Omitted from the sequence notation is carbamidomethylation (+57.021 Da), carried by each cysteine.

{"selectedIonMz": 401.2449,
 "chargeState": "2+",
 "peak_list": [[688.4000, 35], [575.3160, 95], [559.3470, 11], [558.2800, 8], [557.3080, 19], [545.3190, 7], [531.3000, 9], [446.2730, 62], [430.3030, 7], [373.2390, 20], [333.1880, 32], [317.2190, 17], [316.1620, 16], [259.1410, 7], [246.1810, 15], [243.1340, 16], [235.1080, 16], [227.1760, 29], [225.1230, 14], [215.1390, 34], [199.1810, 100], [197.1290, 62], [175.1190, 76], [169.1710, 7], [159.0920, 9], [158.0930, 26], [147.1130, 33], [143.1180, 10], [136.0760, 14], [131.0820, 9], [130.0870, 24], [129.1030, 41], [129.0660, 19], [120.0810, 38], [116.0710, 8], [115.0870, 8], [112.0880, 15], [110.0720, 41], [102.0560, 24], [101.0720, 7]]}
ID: LLELGTR
Match probability: 99%
Modified residues: none
Elemental formula: C35H64N10O11
Calculated mass: 800.4756 Da
Matched intensity: 58%
Cleavages seen: 5 of 6
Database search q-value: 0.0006
From protein: Glycogen debranching enzyme (NCU00743, Q7SED5)
Protein positions: 276-282
Organism: Neurospora crassa
Neutral mass: 800.475 Da
Residues the ladder does not order: G5-T6
Assignments: imm E (102.0560), imm R-NH3 (112.0880), y1-NH3 (158.0930), y1 (175.1190), a2 (199.1810), int(LE-CO) (215.1390), int(LE-H2O) (225.1230), b2 (227.1760), int(LE) (243.1340), y2-NH3 (259.1410), y3-NH3 (316.1620), y3 (333.1880), y4 (446.2730), y5-H2O (557.3080), y5 (575.3160), y6 (688.4000)

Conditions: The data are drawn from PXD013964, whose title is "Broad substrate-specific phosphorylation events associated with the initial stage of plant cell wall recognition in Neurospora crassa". Source organism: Neurospora crassa. The sample: strain: FGSC 2489; genotype: wild type; medium: Vogel's salts, pre-grown on 2% sucrose; treatment: cellobiose; dose: 0.5%; time: 2 minute. The digesting enzyme was trypsin. What were the spectra measured on? Q Exactive.